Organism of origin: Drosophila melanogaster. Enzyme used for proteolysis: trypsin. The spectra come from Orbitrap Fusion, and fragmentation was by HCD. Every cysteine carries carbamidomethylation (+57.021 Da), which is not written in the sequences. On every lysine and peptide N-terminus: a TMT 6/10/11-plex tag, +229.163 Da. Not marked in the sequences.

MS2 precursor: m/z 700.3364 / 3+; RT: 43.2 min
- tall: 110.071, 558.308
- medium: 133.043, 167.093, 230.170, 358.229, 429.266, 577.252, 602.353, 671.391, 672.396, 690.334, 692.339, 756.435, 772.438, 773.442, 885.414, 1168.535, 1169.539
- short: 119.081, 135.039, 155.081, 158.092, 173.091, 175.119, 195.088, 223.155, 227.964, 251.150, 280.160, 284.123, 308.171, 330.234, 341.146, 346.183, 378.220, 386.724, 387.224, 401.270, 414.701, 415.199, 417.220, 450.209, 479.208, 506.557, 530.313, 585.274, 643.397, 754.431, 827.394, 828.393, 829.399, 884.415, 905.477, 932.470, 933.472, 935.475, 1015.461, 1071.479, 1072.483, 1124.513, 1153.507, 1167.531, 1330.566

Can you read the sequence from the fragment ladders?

Precursor (3+) at m/z 700.3364: neutral mass 2097.987 Da.

We read the y series from the C-terminus, starting from water plus a proton (19.018):
y1 175.119: +156.101 = R
y3 346.183: +171.064 = a gap (could be G + N, in either order)
y4 417.220: +71.037 = A
y5 577.252: +160.032 = C(+57.02)
y6 690.334: +113.082 = L/I
y7 827.394: +137.060 = H
y8 884.415: +57.021 = G
y? 1167.531: +283.116 = a gap (could be P + W, in either order)
End of the y ladder to MH+: 931.46 = a gap of unknown composition

Start at 1.007 (a proton) and follow the b series from the N-terminus:
b1 358.229: +357.222 = Q with the terminal +229.16
b2 429.266: +71.037 = A
b3 558.308: +129.042 = E
b4 671.391: +113.083 = L/I
b5 772.438: +101.047 = T
b6 932.470: +160.032 = C(+57.02)

These steps get as far as QAELTC[283.116]GHLCA[171.064]R, leaving the gaps open. L = Leu or Ile.

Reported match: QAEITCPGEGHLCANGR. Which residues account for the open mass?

283.116 Da is PGE, whose residues add up to 283.117.
171.064 Da is NG, whose residues add up to 171.064.
The whole peptide comes to 2097.989 Da, against 2097.987 measured.

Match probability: 99%
Explained peaks: imm. H = 110.071; imm. C(cam) = 133.043; internal-PG = 155.081; y1-NH3 = 158.092; internal-GH-CO = 167.093; y1 = 175.119; internal-GH = 195.088; internal-HL-CO = 223.155; intact tag = 230.170; internal-HL = 251.150; internal-PGE = 284.123; internal-GHL = 308.171; a1 = 330.234; internal-PGEG = 341.146; y3 = 346.183; b1 = 358.229; a2 = 401.270; y4 = 417.220; b2 = 429.266; a3 = 530.313; b3 = 558.308; y5 = 577.252; a4 = 643.397; b4 = 671.391; y6 = 690.334; b5-H2O = 754.431; b5 = 772.438; y7 = 827.394; y8 = 884.415; b6 = 932.470; y11 = 1167.531